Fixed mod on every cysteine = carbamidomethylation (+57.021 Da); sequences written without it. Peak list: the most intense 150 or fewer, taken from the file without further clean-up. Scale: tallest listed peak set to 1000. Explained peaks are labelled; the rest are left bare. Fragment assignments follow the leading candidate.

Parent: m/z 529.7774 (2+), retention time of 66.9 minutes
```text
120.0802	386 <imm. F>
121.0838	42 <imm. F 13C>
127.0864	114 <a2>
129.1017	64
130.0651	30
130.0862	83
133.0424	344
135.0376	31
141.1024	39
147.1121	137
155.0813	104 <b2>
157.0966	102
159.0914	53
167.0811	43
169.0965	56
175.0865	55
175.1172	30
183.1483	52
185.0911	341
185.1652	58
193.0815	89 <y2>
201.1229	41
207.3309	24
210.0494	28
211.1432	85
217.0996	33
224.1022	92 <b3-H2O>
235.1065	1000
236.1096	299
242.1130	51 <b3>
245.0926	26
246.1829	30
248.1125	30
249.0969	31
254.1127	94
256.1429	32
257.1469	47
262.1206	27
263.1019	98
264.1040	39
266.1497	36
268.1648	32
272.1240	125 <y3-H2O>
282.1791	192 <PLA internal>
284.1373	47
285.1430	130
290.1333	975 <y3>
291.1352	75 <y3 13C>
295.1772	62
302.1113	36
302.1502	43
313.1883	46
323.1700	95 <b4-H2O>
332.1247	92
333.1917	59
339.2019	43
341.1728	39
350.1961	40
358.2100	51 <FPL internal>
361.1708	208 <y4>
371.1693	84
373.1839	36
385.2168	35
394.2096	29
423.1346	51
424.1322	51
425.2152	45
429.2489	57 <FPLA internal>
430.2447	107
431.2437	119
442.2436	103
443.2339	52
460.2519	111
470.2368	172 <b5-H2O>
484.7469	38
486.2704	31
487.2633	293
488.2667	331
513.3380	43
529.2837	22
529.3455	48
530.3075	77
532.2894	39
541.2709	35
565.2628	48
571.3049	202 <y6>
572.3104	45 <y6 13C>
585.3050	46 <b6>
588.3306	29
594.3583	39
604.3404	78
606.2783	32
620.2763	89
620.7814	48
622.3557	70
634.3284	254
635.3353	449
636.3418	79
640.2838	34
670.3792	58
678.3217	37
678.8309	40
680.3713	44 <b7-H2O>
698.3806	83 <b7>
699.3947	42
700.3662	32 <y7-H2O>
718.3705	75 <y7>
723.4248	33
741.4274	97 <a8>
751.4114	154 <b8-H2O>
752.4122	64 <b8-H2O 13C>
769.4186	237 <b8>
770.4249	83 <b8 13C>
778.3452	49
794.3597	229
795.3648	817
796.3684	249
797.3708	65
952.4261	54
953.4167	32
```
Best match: GPSVFPLAPSS (confident)
Chemical formula: C49H75N11O15; Calculated monoisotopic mass: 1057.5444 Da; Error: -3.9 ppm; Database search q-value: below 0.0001; Termini: one end was not made by the enzyme; Stretches of unproven order: G1-P2

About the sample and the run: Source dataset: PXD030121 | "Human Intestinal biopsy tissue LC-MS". The biological source of the sample is Homo sapiens. The sample: material: colon biopsy tissue; clinical group: severe ulcerative colitis; treatment: none (no infliximab history). The enzyme used for digestion was trypsin. Fragmentation: HCD; instrument: Orbitrap Exploris 480.